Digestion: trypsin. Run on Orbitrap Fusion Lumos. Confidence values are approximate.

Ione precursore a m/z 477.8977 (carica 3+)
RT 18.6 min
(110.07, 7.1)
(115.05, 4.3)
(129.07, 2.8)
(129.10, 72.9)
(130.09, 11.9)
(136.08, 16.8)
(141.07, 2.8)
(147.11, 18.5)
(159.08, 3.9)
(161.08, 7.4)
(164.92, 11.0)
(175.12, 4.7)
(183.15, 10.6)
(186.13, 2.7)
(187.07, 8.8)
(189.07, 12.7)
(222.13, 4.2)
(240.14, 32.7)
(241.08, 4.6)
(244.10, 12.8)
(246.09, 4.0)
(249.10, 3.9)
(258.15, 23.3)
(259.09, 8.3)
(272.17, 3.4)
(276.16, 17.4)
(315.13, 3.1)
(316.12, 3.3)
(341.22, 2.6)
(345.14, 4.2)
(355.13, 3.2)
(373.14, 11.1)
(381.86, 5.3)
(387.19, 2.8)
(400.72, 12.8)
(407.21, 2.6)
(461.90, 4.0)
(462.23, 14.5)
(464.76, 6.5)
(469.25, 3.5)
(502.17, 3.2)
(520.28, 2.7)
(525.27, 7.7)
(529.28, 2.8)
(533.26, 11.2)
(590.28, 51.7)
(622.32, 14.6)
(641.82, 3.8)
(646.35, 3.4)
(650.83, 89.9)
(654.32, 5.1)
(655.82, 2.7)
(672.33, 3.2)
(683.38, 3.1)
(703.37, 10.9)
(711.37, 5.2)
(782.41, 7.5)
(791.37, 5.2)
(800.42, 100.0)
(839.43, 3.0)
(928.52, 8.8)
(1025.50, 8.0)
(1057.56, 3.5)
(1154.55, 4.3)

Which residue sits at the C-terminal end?
Lysine, symbol K.

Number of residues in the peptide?
Number of residues: 14.

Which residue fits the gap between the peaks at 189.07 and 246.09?
Observed difference: 57.02. Matching residue: glycine (G). Residue mass: 57.02.

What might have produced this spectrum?
MGGEEKPIGAGEEK, 0.99

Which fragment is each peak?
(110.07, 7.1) ?
(115.05, 4.3) GG internal
(129.07, 2.8) GA internal
(129.10, 72.9) y1-H2O
(130.09, 11.9) y1-NH3
(136.08, 16.8) ?
(141.07, 2.8) ?
(147.11, 18.5) y1
(159.08, 3.9) GE-CO internal
(161.08, 7.4) a2
(164.92, 11.0) ?
(175.12, 4.7) ?
(183.15, 10.6) ?
(186.13, 2.7) ?
(187.07, 8.8) GE internal
(189.07, 12.7) b2
(222.13, 4.2) ?
(240.14, 32.7) ?
(241.08, 4.6) EE-H2O internal
(244.10, 12.8) GGE internal
(246.09, 4.0) b3
(249.10, 3.9) ?
(258.15, 23.3) y2-H2O
(259.09, 8.3) EE internal
(272.17, 3.4) ?
(276.16, 17.4) y2
(315.13, 3.1) GAGE internal
(316.12, 3.3) GEE internal
(341.22, 2.6) ?
(345.14, 4.2) ?
(355.13, 3.2) ?
(373.14, 11.1) GGEE internal
(381.86, 5.3) ?
(387.19, 2.8) y3-H2O
(400.72, 12.8) y8++
(407.21, 2.6) ?
(461.90, 4.0) ?
(462.23, 14.5) y4
(464.76, 6.5) y9++
(469.25, 3.5) ?
(502.17, 3.2) ?
(520.28, 2.7) y10-H2O++
(525.27, 7.7) PIGAGE internal
(529.28, 2.8) y10++
(533.26, 11.2) y5
(590.28, 51.7) y6
(622.32, 14.6) y12++
(641.82, 3.8) y13-H2O++
(646.35, 3.4) ?
(650.83, 89.9) y13++
(654.32, 5.1) ?
(655.82, 2.7) ?
(672.33, 3.2) ?
(683.38, 3.1) ?
(703.37, 10.9) y7
(711.37, 5.2) ?
(782.41, 7.5) y8-H2O
(791.37, 5.2) ?
(800.42, 100.0) y8
(839.43, 3.0) ?
(928.52, 8.8) y9
(1025.50, 8.0) ?
(1057.56, 3.5) y10
(1154.55, 4.3) ?

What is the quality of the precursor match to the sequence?
Theory gives m/z 477.8977; the error is then +0.1 ppm.

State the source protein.
Threonine--tRNA ligase 1, cytoplasmic (TARS1, P26639), residues 13 to 26.

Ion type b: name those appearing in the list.
b2 and b3.